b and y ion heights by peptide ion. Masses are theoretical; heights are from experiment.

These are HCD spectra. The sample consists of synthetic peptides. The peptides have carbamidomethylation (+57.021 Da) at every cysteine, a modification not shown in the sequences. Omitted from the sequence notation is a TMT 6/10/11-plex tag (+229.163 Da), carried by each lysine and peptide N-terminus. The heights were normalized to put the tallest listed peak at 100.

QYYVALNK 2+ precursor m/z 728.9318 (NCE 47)
358.229 100 b1
376.276 18 y1
490.319 11 y2
521.292 39 b2
603.403 5 y3
674.440 5 y4
684.355 23 b3
773.508 1 y5
783.424 8 b4
854.461 4 b5

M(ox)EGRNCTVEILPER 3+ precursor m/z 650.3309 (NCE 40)
175.119 100 y1
304.162 3 y2
314.195 1 y5++
377.206 4 b1
401.214 37 y3
506.248 3 b2
514.298 23 y4
547.750 3 b7++
563.270 2 b3
597.284 2 b8++
615.811 18 y10++
627.382 30 y5
661.805 17 b9++
693.862 1 y11++
718.347 5 b10++
719.371 1 b4
722.372 27 y12++
756.425 35 y6
786.894 18 y13++
823.416 2 b12++
855.493 22 y7
956.541 14 y8
1116.572 7 y9
1230.615 11 y10
1322.603 1 b9

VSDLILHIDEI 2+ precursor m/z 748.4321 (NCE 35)
261.145 1 y2
329.239 8 b1
376.171 2 y3
416.271 1 b2
504.308 54 b7++
531.298 26 b3
560.850 9 b8++
618.363 45 b9++
626.314 12 y5
644.382 39 b4
682.885 18 b10++
739.398 4 y6
757.466 76 b5
870.550 100 b6
1007.609 3 b7

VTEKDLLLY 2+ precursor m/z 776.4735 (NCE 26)
295.165 2 y2
329.239 7 b1
430.286 1 b2
458.797 2 b4++
516.310 43 b5++
559.329 3 b3
572.853 20 b6++
629.395 78 b7++
685.937 100 b8++
993.618 2 y6
1223.708 5 y8
1257.782 1 b7

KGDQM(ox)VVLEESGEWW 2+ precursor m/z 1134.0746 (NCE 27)
205.097 2 y1
391.176 19 y2
577.241 1 y4
587.428 5 b1
616.857 15 b7++
664.273 4 y5
673.399 13 b8++
737.921 19 b9++
759.477 21 b3
793.315 3 y6
802.442 27 b10++
845.958 15 b11++
874.469 11 b12++
887.535 3 b4
922.358 3 y7
938.990 100 b13++
1032.030 40 b14++
1034.570 2 b5
1133.639 23 b6
1232.707 12 b7
1345.791 7 b8
1474.834 4 b9
1603.877 2 b10
1876.973 1 b13

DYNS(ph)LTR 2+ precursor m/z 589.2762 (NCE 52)
175.119 97 y1
276.167 12 y2
345.197 100 b1
389.251 5 y3
508.260 33 b2
622.303 31 b3